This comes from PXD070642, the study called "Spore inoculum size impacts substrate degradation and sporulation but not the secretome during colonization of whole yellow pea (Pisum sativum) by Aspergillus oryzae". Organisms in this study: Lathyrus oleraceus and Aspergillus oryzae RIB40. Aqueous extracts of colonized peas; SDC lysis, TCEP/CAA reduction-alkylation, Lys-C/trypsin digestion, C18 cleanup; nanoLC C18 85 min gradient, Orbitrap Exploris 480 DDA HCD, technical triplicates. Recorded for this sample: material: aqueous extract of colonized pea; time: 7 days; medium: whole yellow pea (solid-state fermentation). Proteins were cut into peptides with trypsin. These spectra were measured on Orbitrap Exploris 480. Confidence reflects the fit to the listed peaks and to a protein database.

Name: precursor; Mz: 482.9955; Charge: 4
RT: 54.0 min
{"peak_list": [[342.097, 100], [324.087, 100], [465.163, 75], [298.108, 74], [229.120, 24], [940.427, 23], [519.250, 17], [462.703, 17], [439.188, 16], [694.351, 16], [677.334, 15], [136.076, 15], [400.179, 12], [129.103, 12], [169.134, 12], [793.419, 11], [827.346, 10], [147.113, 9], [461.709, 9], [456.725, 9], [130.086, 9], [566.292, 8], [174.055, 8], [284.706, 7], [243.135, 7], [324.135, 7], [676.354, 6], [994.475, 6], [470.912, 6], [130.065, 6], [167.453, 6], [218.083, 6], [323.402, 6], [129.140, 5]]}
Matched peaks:
147.11  y1 +K
566.29  y4 +QTW[Trp->Kynurenin]
694.35  y5 +Q
793.42  y6 +V
827.35  b9
940.43  b10 +L
519.25  b11^2+ +P
129.10  y1-H2O
130.09  y1-NH3
461.71  b10-H2O^2+
Sequences that fit:
#1 GSC[Carbamidomethyl]SAGHGILPVVQQTW[Trp->Kynurenin]K: low, 40%